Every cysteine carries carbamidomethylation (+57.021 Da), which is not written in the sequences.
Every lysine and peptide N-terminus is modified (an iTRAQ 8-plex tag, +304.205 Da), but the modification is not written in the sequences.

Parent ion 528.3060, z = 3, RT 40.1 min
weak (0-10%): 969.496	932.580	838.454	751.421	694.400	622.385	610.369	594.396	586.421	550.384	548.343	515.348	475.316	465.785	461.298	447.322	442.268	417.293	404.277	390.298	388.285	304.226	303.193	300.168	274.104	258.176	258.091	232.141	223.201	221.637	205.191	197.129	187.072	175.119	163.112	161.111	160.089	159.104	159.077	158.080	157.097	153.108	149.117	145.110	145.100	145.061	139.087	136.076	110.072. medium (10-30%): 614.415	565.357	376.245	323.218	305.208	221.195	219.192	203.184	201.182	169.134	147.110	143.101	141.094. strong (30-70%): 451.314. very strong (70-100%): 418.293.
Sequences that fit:
1. IPVMSGENK (confidence 99%)
PTMs: only the fixed ones | Molecular formula: C55[13C]14H119N17[15N]2O20S | Intensity explained: 35% | Backbone bonds with an ion: 8 of 8 | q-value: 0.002 | Cleavage: one end was not made by the enzyme
Interpreted peaks: y1 +K at 451.314, y2 +N at 565.357, y3 +E at 694.400, y4 +G at 751.421, y5 +S at 838.454, y6 +M at 969.496, b1 +I at 418.293, b2 +P at 515.348, b3 +V at 614.415, a1 at 390.298, a3 at 586.421, internal SGE at 274.104

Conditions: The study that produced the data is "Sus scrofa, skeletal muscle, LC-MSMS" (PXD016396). Derived from Sus scrofa domesticus. The sample: run type: fraction series; strain: Duroc x Landrace x Large White crossbred; material: longissimus dorsi skeletal muscle; multiplexed diets: control (1.31% lysine), lysine deficiency (0.83% lysine), lysine rescue, pooled reference; fraction: 14. The digesting enzyme was trypsin. Data were collected with HCD fragmentation on Orbitrap Fusion.